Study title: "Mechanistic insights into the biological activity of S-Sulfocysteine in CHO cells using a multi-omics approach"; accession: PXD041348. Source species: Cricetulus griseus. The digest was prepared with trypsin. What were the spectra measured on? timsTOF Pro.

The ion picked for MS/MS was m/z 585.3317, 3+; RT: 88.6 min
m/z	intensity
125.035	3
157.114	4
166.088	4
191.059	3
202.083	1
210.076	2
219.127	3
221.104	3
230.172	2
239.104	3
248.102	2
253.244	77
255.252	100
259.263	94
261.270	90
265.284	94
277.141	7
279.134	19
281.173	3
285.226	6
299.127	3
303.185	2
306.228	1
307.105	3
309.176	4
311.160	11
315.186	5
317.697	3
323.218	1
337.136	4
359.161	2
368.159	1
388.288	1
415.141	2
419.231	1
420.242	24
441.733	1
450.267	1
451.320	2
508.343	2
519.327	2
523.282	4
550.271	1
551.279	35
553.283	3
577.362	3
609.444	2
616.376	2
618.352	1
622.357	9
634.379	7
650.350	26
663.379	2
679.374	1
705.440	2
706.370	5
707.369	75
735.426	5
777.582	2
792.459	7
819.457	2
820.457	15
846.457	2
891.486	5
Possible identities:
1. [TMTpro]-DMVGIAQTGS[Dehydrated]GK[TMTpro] (0.90)
PTMs: a TMTpro tag on the N-terminus, dehydration on S10 and a TMTpro tag on K12
Calculated monoisotopic mass: 1752.9689 Da
Explained intensity: 28%
Bonds covered: 11 of 11
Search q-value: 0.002
Protein match: RNA helicase (Ddx17, G3IJD1)
Residues: 131-142
Order not shown by the fragments: none
Peak annotations:
125.035	3	?
157.114	4	?
166.088	4	?
191.059	3	?
202.083	1	?
210.076	2	?
219.127	3	?
221.104	3	?
230.172	2	?
239.104	3	?
248.102	2	?
253.244	77	?
255.252	100	?
259.263	94	?
261.270	90	?
265.284	94	?
277.141	7	?
279.134	19	?
281.173	3	?
285.226	6	?
299.127	3	?
303.185	2	?
306.228	1	?
307.105	3	?
309.176	4	?
311.160	11	?
315.186	5	?
317.697	3	y4(2+)
323.218	1	?
337.136	4	?
359.161	2	?
368.159	1	?
388.288	1	?
415.141	2	?
419.231	1	?
420.242	24	b1
441.733	1	?
450.267	1	?
451.320	2	y1
508.343	2	y2
519.327	2	?
523.282	4	a2
550.271	1	?
551.279	35	b2
553.283	3	?
577.362	3	y3
609.444	2	?
616.376	2	y4-18
618.352	1	?
622.357	9	a3
634.379	7	y4
650.350	26	b3
663.379	2	?
679.374	1	a4
705.440	2	?
706.370	5	?
707.369	75	b4
735.426	5	y5
777.582	2	?
792.459	7	a5
819.457	2	?
820.457	15	b5
846.457	2	y6-17
891.486	5	b6